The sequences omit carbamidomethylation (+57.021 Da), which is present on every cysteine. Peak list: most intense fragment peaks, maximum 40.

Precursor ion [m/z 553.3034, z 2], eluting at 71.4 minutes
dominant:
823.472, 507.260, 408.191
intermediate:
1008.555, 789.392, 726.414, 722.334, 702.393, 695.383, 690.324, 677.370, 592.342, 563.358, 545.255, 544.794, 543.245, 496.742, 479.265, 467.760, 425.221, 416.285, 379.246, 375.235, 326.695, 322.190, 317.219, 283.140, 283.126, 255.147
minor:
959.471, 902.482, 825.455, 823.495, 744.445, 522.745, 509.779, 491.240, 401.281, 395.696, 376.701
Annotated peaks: 317.219 is y3 | 416.285 is y4 | 563.358 is y5 | 726.414 is y6 | 823.472 is y7 | 1008.555 is y9 | 283.140 is b3 | 690.324 is b6 | 789.392 is b7 | 902.482 is b8 | 467.760 is y8-NH3^2 | 255.147 is a3 | 544.794 is p-NH3^2 | 408.191 is internal PYF | 507.260 is internal PYFV | 677.370 is internal PYFVLG
ID: PGQPYFVLGK
Certainty: very high
Matched intensity: 64%; From protein: Uncharacterized protein (EDS130_LOCUS24834, A0A814VJA9); Residues: 150-159; Measured neutral mass: 1104.592 Da; Termini: one end was not made by the enzyme; Residues whose order the peaks leave open: G2-Q3, G9-K10

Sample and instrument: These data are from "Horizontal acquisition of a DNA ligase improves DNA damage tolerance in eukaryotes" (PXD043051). Species of origin: Adineta vaga. Recorded for this sample: material: whole animal soluble protein extract. Protease for the digest: trypsin. Acquisition instrument: timsTOF Pro.